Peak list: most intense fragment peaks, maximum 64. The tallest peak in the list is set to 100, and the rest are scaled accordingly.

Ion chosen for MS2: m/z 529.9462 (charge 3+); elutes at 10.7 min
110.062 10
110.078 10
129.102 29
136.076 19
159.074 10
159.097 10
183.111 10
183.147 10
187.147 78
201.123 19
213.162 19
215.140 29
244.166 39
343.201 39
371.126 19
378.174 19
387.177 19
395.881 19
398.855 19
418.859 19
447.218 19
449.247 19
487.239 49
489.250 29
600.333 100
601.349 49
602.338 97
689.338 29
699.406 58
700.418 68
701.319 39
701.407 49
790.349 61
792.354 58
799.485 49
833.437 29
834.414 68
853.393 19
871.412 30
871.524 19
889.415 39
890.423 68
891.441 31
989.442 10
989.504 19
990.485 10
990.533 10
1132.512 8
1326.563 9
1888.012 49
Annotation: [(129.102, "y1-H2O+"), (244.166, "y2+"), (387.177, "b8-NH3++"), (600.333, "y5+"), (699.406, "y6+"), (701.319, "b7-H2O+"), (790.349, "b8+"), (871.412, "b9-H2O+"), (889.415, "b9+")]
Hits:
1. TKDDGTTAVVLENPK | 0.90
Bond coverage: 4 of 14
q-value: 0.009
Observed mass: 1586.817 Da
Residues the ladder does not order: T1-A8, L11-N13, P14-K15

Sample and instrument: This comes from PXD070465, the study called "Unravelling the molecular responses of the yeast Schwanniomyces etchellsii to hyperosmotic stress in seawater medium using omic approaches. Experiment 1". Experimental condition: organism: Schwanniomyces etchellsii; strain: CECT 11406; material: yeast cells. Digestion protease: trypsin. The peptides were measured on TripleTOF 6600+.